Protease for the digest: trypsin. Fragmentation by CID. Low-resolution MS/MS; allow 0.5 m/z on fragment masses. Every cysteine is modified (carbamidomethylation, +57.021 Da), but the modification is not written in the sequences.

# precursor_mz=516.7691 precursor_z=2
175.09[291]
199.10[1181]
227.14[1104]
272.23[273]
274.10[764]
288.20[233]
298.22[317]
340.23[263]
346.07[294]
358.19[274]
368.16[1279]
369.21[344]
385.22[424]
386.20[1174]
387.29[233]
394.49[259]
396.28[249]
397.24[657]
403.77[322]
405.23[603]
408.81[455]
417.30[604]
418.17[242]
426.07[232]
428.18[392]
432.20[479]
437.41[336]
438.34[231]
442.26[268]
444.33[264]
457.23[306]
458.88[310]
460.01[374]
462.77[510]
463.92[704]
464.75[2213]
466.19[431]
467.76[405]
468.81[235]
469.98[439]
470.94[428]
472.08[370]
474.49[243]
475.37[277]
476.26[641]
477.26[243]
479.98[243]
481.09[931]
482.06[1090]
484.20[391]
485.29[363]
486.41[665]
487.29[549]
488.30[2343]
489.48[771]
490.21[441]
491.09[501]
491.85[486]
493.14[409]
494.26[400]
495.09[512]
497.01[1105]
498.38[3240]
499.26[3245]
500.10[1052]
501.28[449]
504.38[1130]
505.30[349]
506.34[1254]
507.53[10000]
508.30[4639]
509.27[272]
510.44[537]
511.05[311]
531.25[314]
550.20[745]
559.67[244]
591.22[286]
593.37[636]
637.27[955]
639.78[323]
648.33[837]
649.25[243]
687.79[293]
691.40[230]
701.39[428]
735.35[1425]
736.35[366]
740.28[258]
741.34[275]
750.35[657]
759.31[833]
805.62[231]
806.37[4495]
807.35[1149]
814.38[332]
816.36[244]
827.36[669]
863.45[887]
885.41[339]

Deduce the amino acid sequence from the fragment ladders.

Precursor: m/z 516.7691; charge: 2+; neutral mass: 1031.524 Da.

y ions read from the C-terminal end; the starting point is water plus a proton (19.018):
y1 175.09: +156.07 = R
y2 274.10: +99.01 = V
y4 504.38: +230.28 = a mass that would fit D + D, or E + T, or M + V
y6 648.33: +143.95 = a mass that would fit G + S
y7 735.35: +87.02 = S
y8 806.37: +71.02 = A
The last y ion falls 226.16 short of MH+, which corresponds to a mass that would fit E + P, or L/I + L/I

b ladder, read from the N-terminal end, beginning with a proton (1.007):
b2 227.14: +226.13 = a mass that would fit E + P, or L/I + L/I
b3 298.22: +71.08 = A
b4 385.22: +87.00 = S
b5 442.26: +57.04 = G
b? 759.31: +317.05 = a mass that would fit M + W
MH+ - H2O - last b ion: 255.21 = a mass that would fit R + V

b 442.26 plus y 504.38 differs from the neutral mass plus two protons by 86.90 = S

Partial sequence: (226.13 Da)ASGS(230.28 Da)VR.

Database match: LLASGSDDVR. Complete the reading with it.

226.13: LL, 226.168 by calculation
230.28: DD, 230.054 by calculation
Its calculated mass is 1031.525 Da, and the precursor gives 1031.524.

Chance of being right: 99%
Peak identities:
175.09 → y(1)
274.10 → y(2)
504.38 → y(4)
648.33 → y(6)
735.35 → y(7)
368.16 → y(7)++
806.37 → y(8)
227.14 → b(2)
298.22 → b(3)
385.22 → b(4)
442.26 → b(5)
759.31 → b(8)
741.34 → b(8)-H2O
199.10 → a(2)
507.53 → parent-H2O++
505.30 → y(4) isotope
649.25 → y(6) isotope
736.35 → y(7) isotope
807.35 → y(8) isotope